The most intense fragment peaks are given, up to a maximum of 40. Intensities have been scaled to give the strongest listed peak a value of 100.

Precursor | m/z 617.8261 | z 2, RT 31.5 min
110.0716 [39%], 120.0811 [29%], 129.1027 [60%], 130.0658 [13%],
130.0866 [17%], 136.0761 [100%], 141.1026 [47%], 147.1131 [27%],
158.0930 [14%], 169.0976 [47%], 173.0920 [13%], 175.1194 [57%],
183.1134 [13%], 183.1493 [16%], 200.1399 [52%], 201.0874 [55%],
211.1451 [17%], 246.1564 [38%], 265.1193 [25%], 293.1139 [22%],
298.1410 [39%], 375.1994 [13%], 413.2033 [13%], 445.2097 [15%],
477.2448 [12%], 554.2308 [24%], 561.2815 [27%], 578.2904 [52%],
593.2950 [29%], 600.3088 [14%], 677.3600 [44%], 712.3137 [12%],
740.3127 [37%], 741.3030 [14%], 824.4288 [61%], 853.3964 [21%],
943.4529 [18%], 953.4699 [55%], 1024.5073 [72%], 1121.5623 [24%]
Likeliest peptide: IPAEFVTSTNR
Confidence: high, 99%
Alternatives: none in contention
Modified residues: none
Formula: C54H87N15O18
Backbone bonds with an ion: 8 of 10
Observed mass: 1233.638 Da
Labelled peaks: 175.1194 y(1), 477.2448 y(4), 578.2904 y(5), 677.3600 y(6), 824.4288 y(7), 953.4699 y(8), 1024.5073 y(9), 1121.5623 y(10), 561.2815 y(10)++, 211.1451 b(2), 158.0930 y(1)-NH3, 183.1493 a(2), 298.1410 int(PAE), 445.2097 int(PAEF), 120.0811 Imm-F

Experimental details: Sample origin: Triticum aestivum. GFP-tagged wheat proteins TaRACK1B, TaSGT1 and TaHSP90 were transiently expressed in wheat protoplasts and immunoprecipitated to identify their co-purifying interacting proteins by LC-MS/MS. Each run holds the pull-down of one bait protein. The digest was prepared with trypsin. Precursor fragmentation: HCD.